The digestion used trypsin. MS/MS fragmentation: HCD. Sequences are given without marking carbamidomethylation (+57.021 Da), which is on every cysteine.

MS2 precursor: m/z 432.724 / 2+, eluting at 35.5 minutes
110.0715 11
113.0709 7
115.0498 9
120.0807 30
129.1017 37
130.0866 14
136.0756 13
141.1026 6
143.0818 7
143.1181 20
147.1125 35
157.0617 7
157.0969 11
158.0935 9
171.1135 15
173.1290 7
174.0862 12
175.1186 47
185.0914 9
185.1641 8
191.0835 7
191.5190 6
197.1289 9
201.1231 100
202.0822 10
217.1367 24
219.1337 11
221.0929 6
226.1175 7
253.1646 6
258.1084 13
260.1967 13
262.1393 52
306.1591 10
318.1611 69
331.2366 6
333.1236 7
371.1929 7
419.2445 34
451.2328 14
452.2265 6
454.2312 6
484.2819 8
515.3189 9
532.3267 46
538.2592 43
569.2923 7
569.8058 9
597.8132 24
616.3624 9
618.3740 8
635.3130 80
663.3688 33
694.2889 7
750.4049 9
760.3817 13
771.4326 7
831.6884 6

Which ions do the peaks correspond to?
158.09: y1-17 | 174.09: a2 | 175.12: y1 | 202.08: b2 | 306.16: y2 | 333.12: b3 | 419.24: y3 | 532.33: y4 | 663.37: y5 | 750.40: y6

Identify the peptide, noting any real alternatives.
NSMILMR
Posterior probability: 99%

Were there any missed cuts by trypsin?
None were missed.

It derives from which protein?
RIKEN cDNA 6330411D24 gene (6330411D24Rik, A0A5F8MPF9, Mus musculus), residues 70 to 76.

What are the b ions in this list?
b2 and b3.